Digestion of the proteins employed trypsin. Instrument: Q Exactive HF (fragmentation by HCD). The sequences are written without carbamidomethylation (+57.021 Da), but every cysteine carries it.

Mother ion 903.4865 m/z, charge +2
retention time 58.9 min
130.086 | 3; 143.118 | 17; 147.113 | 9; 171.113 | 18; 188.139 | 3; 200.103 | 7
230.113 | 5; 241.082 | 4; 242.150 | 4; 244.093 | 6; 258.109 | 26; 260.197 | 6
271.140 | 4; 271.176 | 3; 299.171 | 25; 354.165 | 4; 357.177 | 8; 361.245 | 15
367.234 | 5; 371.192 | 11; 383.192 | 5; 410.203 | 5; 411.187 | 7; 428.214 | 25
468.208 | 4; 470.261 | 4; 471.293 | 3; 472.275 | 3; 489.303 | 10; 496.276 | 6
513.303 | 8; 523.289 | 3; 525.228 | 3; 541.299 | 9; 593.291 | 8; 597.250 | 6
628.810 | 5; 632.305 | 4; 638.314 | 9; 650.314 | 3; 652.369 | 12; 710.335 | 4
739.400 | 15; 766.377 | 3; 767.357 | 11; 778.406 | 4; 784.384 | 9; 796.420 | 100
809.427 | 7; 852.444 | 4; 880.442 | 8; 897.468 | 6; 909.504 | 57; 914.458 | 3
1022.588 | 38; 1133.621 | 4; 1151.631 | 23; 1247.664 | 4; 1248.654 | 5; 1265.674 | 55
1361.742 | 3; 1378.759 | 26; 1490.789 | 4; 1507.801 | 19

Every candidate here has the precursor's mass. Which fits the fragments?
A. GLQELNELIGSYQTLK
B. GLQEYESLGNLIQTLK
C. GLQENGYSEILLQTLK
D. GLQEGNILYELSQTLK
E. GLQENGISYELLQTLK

A; GLQELNELIGSYQTLK.

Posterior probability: 0.99
Explained peaks:
ion	m/z
y1	147.113
y2	260.197
y3	361.245
y4	489.303
y5	652.369
y6	739.400
y7	796.420
y8	909.504
y9	1022.588
y10	1151.631
y11	1265.674
y12	1378.759
y13	1507.801
b2	171.113
b3	299.171
b4	428.214
b5	541.299
b7	784.384
b8	897.468
y1-NH3	130.086
y4-H2O	471.293
y4-NH3	472.275
y7-H2O	778.406
y10-H2O	1133.621
y11-H2O	1247.664
y11-NH3	1248.654
y12-NH3	1361.742
y14-H2O++	809.427
b4-H2O	410.203
b4-NH3	411.187
b5-H2O	523.289
b6-NH3	638.314
b7-H2O	766.377
b7-NH3	767.357
b8-NH3	880.442
a2	143.118
a3	271.176
a5	513.303
int QT	230.113
int LQ	242.150
int NE	244.093
int QE	258.109
int ELN	357.177
int LQE	371.192
int LNEL	470.261